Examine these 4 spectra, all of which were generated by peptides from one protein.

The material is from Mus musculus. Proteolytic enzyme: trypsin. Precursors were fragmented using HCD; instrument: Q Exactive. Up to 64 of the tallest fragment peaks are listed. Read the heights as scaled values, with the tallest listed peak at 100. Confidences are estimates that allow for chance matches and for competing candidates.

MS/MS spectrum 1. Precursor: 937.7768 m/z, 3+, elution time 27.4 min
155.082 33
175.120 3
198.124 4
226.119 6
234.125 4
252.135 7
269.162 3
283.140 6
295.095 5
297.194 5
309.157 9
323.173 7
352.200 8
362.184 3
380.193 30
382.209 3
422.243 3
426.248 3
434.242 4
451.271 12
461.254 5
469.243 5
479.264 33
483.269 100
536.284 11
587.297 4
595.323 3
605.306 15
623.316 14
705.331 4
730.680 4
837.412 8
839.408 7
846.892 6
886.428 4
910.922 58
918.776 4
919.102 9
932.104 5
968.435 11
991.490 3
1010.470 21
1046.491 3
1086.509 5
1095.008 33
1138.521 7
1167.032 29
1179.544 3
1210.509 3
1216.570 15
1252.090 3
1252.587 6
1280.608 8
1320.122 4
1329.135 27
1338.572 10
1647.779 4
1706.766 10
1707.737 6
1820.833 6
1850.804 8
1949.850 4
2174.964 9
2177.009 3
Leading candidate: GPPGAVGSPGVN(deam)GAPGEAGRDGNPGSDGPPGR
How sure: very high, 99%
Peak labels: 155.08 = b2 | 175.12 = y1 | 226.12 = PGA internal | 234.13 = b3-H2O | 252.14 = b3 | 283.14 = GAPG internal | 309.16 = b4 | 323.17 = PPGA internal | 352.20 = a5 | 362.18 = b5-H2O | 380.19 = b5 | 382.21 = PGAVG internal | 422.24 = PPGAV internal | 426.25 = y4 | 451.27 = a6 | 461.25 = b6-H2O | 469.24 = PGAVGS internal | 479.26 = b6 | 483.27 = y5 | 536.28 = b7 | 595.32 = a8 | 605.31 = b8-H2O | 623.32 = b8 | 705.33 = y15^2 | 839.41 = y9 | 846.89 = y18^2 | 910.92 = y20^2 | 918.78 = y31^3 | 932.10 = precursor-NH3^3 | 968.44 = y21^2 | 991.49 = b12 | 1010.47 = y11 | 1046.49 = y23^2 | 1095.01 = y24^2 | 1138.52 = y25^2 | 1167.03 = y26^2 | 1216.57 = y27^2 | 1252.09 = y28^2 | 1252.59 = y28^2 M+1 | 1280.61 = y29^2 | 1320.12 = y30-H2O^2 | 1329.14 = y30^2 | 1820.83 = y20

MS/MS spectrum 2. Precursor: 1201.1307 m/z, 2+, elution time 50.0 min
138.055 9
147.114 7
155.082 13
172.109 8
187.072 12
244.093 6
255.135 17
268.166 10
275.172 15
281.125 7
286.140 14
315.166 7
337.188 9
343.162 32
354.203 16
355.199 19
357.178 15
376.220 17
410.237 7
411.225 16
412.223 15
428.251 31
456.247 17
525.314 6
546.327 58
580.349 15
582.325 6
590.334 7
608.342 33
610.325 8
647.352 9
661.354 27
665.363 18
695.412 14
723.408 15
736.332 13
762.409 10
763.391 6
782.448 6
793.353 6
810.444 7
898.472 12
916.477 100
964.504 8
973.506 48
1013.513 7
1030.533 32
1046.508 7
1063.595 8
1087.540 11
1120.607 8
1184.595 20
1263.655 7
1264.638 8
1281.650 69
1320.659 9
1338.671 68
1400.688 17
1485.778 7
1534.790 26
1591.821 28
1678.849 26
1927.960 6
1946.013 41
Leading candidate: GEVGLPGLSGPVGPPGNPGTN(deam)GLTGAK
How sure: very high, 99%
Peak labels: 147.11 = y1 | 155.08 = PG internal | 187.07 = b2 | 268.17 = GLP internal | 275.17 = y3 | 286.14 = b3 | 315.17 = a4 | 343.16 = b4 | 355.20 = PGLS internal | 376.22 = y4 | 412.22 = PGLSG internal | 428.25 = a5 | 456.25 = b5 | 546.33 = y6 | 582.33 = a7 | 610.33 = b7 | 661.35 = y7 | 695.41 = a8 | 723.41 = b8 | 762.41 = y8 | 782.45 = a9 | 810.44 = b9 | 898.47 = y10-H2O | 916.48 = y10 | 964.50 = b11 | 973.51 = y22^2 | 1030.53 = y11 | 1063.60 = b12 | 1087.54 = y12 | 1120.61 = b13 | 1184.60 = y13 | 1281.65 = y14 | 1320.66 = y15-H2O | 1338.67 = y15 | 1485.78 = b17 | 1534.79 = y17 | 1591.82 = y18 | 1678.85 = y19 | 1946.01 = y22

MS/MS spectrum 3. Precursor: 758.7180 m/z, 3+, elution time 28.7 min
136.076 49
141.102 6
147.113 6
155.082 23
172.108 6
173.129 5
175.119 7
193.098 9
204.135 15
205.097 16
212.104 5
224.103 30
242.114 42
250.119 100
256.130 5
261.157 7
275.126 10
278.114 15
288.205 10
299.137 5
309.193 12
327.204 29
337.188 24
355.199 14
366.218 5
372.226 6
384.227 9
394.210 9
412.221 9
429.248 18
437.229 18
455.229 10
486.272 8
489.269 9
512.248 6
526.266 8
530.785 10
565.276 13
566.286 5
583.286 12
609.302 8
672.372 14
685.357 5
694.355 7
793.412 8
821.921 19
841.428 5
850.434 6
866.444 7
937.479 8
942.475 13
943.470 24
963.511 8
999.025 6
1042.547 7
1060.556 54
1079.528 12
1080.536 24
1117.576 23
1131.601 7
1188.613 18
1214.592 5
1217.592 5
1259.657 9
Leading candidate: (cam)-GYPGSIGPTGAAGAPGPHGSVGPAGK
How sure: high, 85%
Peak labels: 136.08 = imm Y | 147.11 = y1 | 155.08 = PG internal | 204.14 = y2 | 224.10 = PGS-H2O internal | 242.11 = PGS internal | 250.12 = a2 | 256.13 = GPT internal | 278.11 = b2 | 355.20 = y4-NH3 | 372.23 = y4 | 412.22 = y5-NH3 | 429.25 = y5 | 455.23 = PTGAAG internal | 530.79 = y12^2 | 672.37 = y8 | 685.36 = y17-H2O^2 | 694.36 = y17^2 | 793.41 = y19^2 | 821.92 = y20^2 | 963.51 = y11 | 999.03 = y24^2 | 1042.55 = y12-H2O | 1060.56 = y12 | 1080.54 = y25^2 | 1131.60 = y13 | 1188.61 = y14 | 1214.59 = b14 | 1259.66 = y15

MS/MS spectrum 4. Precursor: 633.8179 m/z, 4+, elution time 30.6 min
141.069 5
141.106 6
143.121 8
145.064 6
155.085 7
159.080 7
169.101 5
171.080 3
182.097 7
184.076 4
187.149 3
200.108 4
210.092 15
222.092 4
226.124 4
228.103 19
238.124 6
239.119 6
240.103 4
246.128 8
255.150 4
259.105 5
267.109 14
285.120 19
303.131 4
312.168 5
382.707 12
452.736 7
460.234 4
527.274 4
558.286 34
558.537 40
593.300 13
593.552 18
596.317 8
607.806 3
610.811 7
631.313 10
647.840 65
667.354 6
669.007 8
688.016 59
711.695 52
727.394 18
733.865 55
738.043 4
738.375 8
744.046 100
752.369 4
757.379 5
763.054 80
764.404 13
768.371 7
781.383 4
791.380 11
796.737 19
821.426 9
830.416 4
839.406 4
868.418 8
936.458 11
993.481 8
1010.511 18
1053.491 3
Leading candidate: GSTGPAGIRGPN(deam)GDAGRPGEPGLMGPR
How sure: very high, 98%
Peak labels: 285.12 = b4-H2O | 303.13 = b4 | 312.17 = y3-NH3 | 460.23 = y4 | 631.31 = y19^3 | 647.84 = y13^2 | 669.01 = y20^3 | 688.02 = y21^3 | 711.70 = y22^3 | 727.39 = y7 | 733.87 = y15^2 | 744.05 = y23^3 | 763.05 = y24^3 | 791.38 = y16^2 | 796.74 = y25^3 | 839.41 = y8-NH3 | 868.42 = y18^2 | 993.48 = y10-NH3 | 1010.51 = y10

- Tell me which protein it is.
  Collagen alpha-2(I) chain (Col1a2, Q01149).

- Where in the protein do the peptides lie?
  GEVGLPGLSGPVGPPGNPGTNGLTGAK (289-315), GSTGPAGIRGPNGDAGRPGEPGLMGPR (430-456), GPPGAVGSPGVNGAPGEAGRDGNPGSDGPPGR (913-944), GYPGSIGPTGAAGAPGPHGSVGPAGK (955-980).

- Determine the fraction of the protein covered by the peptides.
  They cover 112 of 1372 residues (8%).